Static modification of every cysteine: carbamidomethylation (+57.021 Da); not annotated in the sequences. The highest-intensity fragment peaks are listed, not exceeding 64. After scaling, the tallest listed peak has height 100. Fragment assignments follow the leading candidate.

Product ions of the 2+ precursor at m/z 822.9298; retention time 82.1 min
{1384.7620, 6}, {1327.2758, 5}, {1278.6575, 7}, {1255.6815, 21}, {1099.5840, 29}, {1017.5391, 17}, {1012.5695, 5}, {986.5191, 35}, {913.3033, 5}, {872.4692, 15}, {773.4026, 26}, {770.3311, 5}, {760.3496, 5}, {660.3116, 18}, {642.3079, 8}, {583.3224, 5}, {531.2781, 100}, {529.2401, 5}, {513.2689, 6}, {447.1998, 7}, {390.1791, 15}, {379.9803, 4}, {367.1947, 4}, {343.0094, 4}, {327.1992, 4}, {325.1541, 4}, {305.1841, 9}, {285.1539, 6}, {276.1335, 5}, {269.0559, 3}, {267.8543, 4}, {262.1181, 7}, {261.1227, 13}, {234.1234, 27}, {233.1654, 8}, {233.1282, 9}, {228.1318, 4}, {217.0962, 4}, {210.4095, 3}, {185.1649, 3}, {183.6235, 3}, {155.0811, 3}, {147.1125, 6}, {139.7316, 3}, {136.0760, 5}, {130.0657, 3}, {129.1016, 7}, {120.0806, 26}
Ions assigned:
m/z 531.2781: y5
m/z 986.5191: y9
m/z 1099.5840: y10
m/z 234.1234: a2
m/z 773.4026: b7
m/z 120.0806: Imm-F
m/z 1255.6815: y12
m/z 660.3116: y6
m/z 872.4692: b8
m/z 390.1791: b3
m/z 305.1841: y3
m/z 642.3079: y6-H2O
m/z 129.1016: y1-H2O
m/z 262.1181: b2
m/z 447.1998: b4
m/z 513.2689: y5-H2O
m/z 285.1539: int. QGV
m/z 147.1125: y1
m/z 529.2401: b5-NH3
m/z 276.1335: int. FQ
Candidates:
- NFQGVINVIEPETGK | 99%
Bonds covered: 11 of 14; Measured neutral mass: 1643.845 Da

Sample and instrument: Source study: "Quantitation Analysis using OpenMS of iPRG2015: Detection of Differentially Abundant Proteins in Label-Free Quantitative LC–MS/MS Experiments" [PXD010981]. The biological material was derived from Saccharomyces cerevisiae. Experimental condition: strain: S288c (ATCC 204508); material: tryptic digest of whole cells with spiked-in protein digests; spike-in mixture: sample 1. Digestion protease: trypsin. Measured on Q Exactive (HCD).